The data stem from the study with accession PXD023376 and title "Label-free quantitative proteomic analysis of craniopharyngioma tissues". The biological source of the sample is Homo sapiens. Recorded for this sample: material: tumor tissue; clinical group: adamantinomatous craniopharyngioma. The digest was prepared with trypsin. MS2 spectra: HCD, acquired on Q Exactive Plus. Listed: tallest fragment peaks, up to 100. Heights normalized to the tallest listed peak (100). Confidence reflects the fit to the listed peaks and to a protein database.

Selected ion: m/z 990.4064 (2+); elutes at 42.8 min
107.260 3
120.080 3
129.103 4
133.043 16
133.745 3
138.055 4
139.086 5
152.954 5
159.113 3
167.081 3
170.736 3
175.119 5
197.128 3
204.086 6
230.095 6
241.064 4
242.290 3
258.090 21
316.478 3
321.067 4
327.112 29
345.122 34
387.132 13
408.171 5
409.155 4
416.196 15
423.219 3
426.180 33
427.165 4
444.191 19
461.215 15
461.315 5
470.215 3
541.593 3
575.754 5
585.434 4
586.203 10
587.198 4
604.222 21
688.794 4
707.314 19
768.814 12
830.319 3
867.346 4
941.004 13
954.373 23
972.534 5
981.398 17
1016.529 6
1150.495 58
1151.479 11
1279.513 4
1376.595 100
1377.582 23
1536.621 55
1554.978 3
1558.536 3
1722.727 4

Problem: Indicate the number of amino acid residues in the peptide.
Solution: Residues: 17.

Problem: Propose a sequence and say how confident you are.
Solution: C(cam)PSVC(cam)PEPVSC(cam)PSTSC(cam)R
Confidence: 0.99
Next best: none found

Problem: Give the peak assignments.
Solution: 1376.595 (y12), 1150.495 (y10), 1536.621 (y13), 345.122 (b3), 426.180 (b4-H2O), 327.112 (b3-H2O), 954.373 (y8), 604.222 (b5), 258.090 (b2), 444.191 (b4), 707.314 (y6), 981.398 (precursor-H2O 2+), 133.043 (a1), 416.196 (a4), 387.132 (int(C(cam)PE)), 768.814 (y13 2+), 586.203 (b5-H2O), 230.095 (a2), 175.119 (y1), 575.754 (y10 2+), 1722.727 (y15), 867.346 (y7), 688.794 (y12 2+), 830.319 (b7), 197.128 (int(PV))

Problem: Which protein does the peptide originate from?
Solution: Keratin-associated protein 16-1 (KRTAP16-1, A8MUX0), residues 339 to 355.

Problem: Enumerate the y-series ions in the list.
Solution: y1, y6, y7, y8, y10, y12, y13 and y15.